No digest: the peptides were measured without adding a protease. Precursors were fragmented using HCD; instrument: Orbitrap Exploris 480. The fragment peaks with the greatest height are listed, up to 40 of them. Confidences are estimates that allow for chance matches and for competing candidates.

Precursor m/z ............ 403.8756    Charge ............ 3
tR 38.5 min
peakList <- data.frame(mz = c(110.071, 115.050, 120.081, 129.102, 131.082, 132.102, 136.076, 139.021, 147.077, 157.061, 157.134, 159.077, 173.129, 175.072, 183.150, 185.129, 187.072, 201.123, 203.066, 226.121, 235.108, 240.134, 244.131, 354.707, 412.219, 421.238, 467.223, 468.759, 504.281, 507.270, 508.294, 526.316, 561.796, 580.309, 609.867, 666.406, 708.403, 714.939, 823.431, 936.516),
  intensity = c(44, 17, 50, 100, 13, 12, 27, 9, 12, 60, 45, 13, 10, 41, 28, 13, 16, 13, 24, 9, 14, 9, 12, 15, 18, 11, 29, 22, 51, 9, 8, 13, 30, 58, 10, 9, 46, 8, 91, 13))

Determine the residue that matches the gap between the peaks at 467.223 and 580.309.
Difference 113.086, in line with leucine or isoleucine (L/I) (residue mass 113.084).

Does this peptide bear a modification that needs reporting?
No, there is none to report.

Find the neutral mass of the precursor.
It is 1208.605 Da, since (m/z − 1.00728) × 3 gives that value.

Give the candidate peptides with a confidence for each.
1) SDALDKIRYE 99%

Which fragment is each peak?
[(467.223, "y3 +RYE"), (580.309, "y4 +I"), (708.403, "y5 +K"), (354.707, "y5^2+"), (823.431, "y6 +D"), (412.219, "y6^2+"), (936.516, "y7 +L"), (468.759, "y7^2+"), (504.281, "y8^2+ +A"), (561.796, "y9^2+ +D"), (203.066, "b2 +SD"), (175.072, "a2"), (157.134, "int AL-28"), (159.077, "int DA-28"), (185.129, "int AL"), (187.072, "int DA"), (244.131, "int DK"), (136.076, "immonium Y")]

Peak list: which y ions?
y3, y4, y5, y6, y7, y8 and y9.

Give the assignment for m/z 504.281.
The ion observed at m/z 504.281 is y8^2+. It represents the last 8 residues (ALDKIRYE), charge 2+.

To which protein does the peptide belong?
Heat shock protein HSP 90-alpha (HSP90AA1, P07900, Homo sapiens), residues 53 to 62 (other genes whose proteins hold it: 4).